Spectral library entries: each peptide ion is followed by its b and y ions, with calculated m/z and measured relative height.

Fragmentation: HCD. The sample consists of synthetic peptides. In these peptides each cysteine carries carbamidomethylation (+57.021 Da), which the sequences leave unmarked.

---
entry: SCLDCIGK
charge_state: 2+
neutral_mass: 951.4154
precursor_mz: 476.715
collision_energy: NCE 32
mass: [705.360, 592.276, 248.070, 204.134, 477.249, 317.218, 433.199, 865.391, 147.113, 361.154, 476.181, 636.212, 353.184]
int: [999, 635, 523, 377, 288, 179, 111, 69, 62, 55, 28, 11, 10]
annotation: ["y6", "y5", "b2", "y2", "y4", "y3", "y7++", "y7", "y1", "b3", "b4", "b5", "y6++"]

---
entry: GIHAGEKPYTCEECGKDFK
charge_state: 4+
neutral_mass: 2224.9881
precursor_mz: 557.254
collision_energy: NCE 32
mass: [294.181, 308.172, 644.945, 147.113, 767.321, 640.282, 637.263, 685.968, 594.325, 379.209, 754.355, 511.883, 565.273, 672.306, 616.603, 718.795, 607.785, 693.368, 409.208, 883.398, 736.827, 377.681, 909.401, 586.739, 436.230, 527.769, 831.369, 171.113, 1012.440, 283.140, 395.714, 1172.471, 442.203]
int: [999, 453, 401, 336, 265, 220, 214, 191, 179, 169, 155, 155, 151, 124, 110, 102, 98, 98, 76, 74, 60, 60, 56, 52, 52, 51, 49, 46, 40, 33, 32, 32, 26]
annotation: ["y2", "b3", "b17+++", "y1", "y12++", "y16+++", "y10++", "y17+++", "y5", "b4", "y6", "y12+++", "b6", "b12++", "y15+++", "y11++", "b11++", "b7", "y3", "y7", "b13++", "y6++", "b16++", "y9++", "b5", "b10++", "y13++", "b2", "y8", "b6++", "b8++", "y9", "y7++"]

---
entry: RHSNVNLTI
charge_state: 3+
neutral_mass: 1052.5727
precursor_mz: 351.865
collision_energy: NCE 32
mass: [708.354, 495.242, 248.125, 354.680, 594.311, 132.102, 297.659, 294.167, 233.150, 411.222, 147.587, 381.199, 821.438, 191.103]
int: [999, 812, 757, 658, 601, 590, 401, 215, 138, 96, 86, 81, 46, 31]
annotation: ["b6", "b4", "b4++", "b6++", "b5", "y1", "b5++", "b2", "y2", "b7++", "b2++", "b3", "b7", "b3++"]

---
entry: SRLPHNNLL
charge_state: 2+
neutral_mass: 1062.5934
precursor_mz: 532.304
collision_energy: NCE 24
mass: [466.757, 410.215, 591.336, 357.224, 707.383, 705.379, 353.193, 819.422, 244.140, 820.468, 473.272, 610.331, 245.186, 454.277, 359.229, 132.102, 932.506, 296.172]
int: [999, 601, 125, 74, 66, 56, 53, 38, 30, 29, 26, 24, 22, 17, 12, 9, 7, 6]
annotation: ["b8++", "b7++", "b5", "b3", "y6", "b6", "b6++", "b7", "b2", "y7", "y4", "y5", "y2", "b4", "y3", "y1", "b8", "b5++"]

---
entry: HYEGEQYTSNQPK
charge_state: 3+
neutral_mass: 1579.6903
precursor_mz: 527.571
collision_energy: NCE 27
mass: [674.347, 744.295, 573.299, 616.236, 837.410, 244.166, 487.194, 301.130, 337.677, 907.358, 486.267, 430.172, 372.651, 419.209, 504.707, 308.622, 669.273, 147.113, 372.224]
int: [999, 859, 724, 624, 439, 258, 221, 191, 160, 159, 144, 112, 101, 98, 75, 69, 58, 57, 56]
annotation: ["y6", "b6", "y5", "b5", "y7", "y2", "b4", "b2", "y6++", "b7", "y4", "b3", "b6++", "y7++", "b8++", "b5++", "b11++", "y1", "y3"]

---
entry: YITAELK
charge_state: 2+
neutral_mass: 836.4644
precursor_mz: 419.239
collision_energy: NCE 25
mass: [561.324, 674.408, 277.155, 260.197, 460.277, 389.239, 147.113, 378.202, 337.708, 281.166, 578.282, 449.239]
int: [999, 144, 128, 115, 56, 28, 27, 12, 7, 4, 3, 2]
annotation: ["y5", "y6", "b2", "y2", "y4", "y3", "y1", "b3", "y6++", "y5++", "b5", "b4"]

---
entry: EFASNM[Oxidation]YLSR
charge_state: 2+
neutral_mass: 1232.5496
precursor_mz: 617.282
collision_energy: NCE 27
mass: [957.446, 886.409, 262.151, 538.298, 799.377, 277.118, 375.235, 685.334, 479.227, 443.708, 400.192, 175.119, 552.761, 348.155, 435.187, 343.171]
int: [999, 974, 646, 643, 553, 427, 422, 398, 279, 246, 175, 162, 137, 120, 88, 40]
annotation: ["y8", "y7", "y2", "y4", "y6", "b2", "y3", "y5", "y8++", "y7++", "y6++", "y1", "y9++", "b3", "b4", "y5++"]

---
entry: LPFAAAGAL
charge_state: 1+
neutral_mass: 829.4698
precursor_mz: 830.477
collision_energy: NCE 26
mass: [699.382, 571.324, 500.287, 628.345, 429.250, 717.393, 358.213, 473.272, 211.144, 402.235, 620.340, 331.198, 260.160, 132.102]
int: [999, 789, 584, 420, 320, 200, 105, 104, 62, 59, 45, 26, 15, 5]
annotation: ["b8", "b6", "b5", "b7", "b4", "y8", "b3", "y6", "b2", "y5", "y7", "y4", "y3", "y1"]

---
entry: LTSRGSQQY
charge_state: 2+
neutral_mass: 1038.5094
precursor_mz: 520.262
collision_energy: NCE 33
mass: [730.384, 858.443, 825.385, 182.081, 926.433, 215.139, 602.326, 365.696, 429.725, 458.272, 310.140, 515.294, 738.353]
int: [999, 434, 431, 424, 275, 256, 196, 138, 92, 85, 70, 37, 25]
annotation: ["b7", "b8", "y7", "y1", "y8", "b2", "b6", "b7++", "b8++", "b4", "y2", "b5", "y6"]